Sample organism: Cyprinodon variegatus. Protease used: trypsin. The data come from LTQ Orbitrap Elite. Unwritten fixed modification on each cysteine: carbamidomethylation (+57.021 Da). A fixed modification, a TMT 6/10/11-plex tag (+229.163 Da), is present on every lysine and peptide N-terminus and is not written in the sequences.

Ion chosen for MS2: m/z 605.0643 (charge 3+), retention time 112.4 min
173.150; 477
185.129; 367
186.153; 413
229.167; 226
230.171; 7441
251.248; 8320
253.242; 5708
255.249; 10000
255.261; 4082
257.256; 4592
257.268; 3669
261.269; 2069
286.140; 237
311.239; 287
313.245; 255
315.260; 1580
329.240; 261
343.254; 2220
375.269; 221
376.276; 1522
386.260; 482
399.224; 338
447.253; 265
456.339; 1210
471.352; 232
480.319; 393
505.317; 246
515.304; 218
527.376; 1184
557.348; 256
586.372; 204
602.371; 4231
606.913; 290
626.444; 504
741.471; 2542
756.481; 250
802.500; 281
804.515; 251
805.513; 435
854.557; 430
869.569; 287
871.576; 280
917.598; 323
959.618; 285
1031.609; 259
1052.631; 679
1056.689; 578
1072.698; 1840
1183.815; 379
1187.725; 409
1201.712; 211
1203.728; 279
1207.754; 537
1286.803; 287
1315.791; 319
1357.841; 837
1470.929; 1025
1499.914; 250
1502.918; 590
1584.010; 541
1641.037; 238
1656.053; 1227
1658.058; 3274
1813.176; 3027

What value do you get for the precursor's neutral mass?
From (m/z − 1.00728) × 3 we get 1812.171 Da.

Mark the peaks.
230.17 -> cleaved tag; 602.37 -> y3; 1813.18 -> prec; 741.47 -> b5; 343.25 -> b1; 315.26 -> a1; 376.28 -> y1; 456.34 -> b2; 527.38 -> b3; 1470.93 -> y9; 1357.84 -> y8; 626.44 -> b4; 854.56 -> b6; 480.32 -> y4^2; 399.22 -> int IAVD; 1286.80 -> y7; 505.32 -> y2; 286.14 -> int AVD

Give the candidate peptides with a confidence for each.
IIAVDIKPEK (almost certain)

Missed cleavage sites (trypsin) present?
None present.

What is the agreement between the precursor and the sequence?
By calculation the m/z is 605.0637, which means an error of +1.0 ppm.